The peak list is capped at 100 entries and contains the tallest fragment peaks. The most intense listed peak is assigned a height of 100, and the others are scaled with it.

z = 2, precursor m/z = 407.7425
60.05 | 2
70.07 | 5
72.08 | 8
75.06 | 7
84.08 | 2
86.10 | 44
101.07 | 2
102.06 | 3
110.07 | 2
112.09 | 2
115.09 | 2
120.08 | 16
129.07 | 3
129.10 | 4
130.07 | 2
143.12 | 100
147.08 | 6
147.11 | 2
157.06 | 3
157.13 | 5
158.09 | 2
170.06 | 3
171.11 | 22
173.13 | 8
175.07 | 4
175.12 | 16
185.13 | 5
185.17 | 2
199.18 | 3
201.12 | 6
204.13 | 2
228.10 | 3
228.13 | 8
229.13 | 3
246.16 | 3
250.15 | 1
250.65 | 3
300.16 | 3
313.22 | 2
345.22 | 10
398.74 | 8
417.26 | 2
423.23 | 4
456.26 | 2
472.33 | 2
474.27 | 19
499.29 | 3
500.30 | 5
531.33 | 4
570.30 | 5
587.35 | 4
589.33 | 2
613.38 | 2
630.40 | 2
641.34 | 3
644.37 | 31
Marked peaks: 175.12 y1 +R, 246.16 y2 +A, 345.22 y3 +V, 474.27 y4 +E, 587.35 y5 +L, 644.37 y6 +G, 171.11 b2 +GI, 228.13 b3 +G, 158.09 y1-NH3, 229.13 y2-NH3, 456.26 y4-H2O, 143.12 a2, 398.74 parent-H2O 2+, 300.16 internal GLE, 72.08 immonium V, 86.10 immonium L/I, 102.06 immonium E, 112.09 immonium R-NH3
Sequence: GIGLEVAR
Confidence: 99%
Mods: none | Explained intensity: 68% | Species: Frankia alni

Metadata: Taxon: Frankia alni ACN14a. Experimental condition: strain: ACN14a. enzyme=trypsin. MS used: Q Exactive.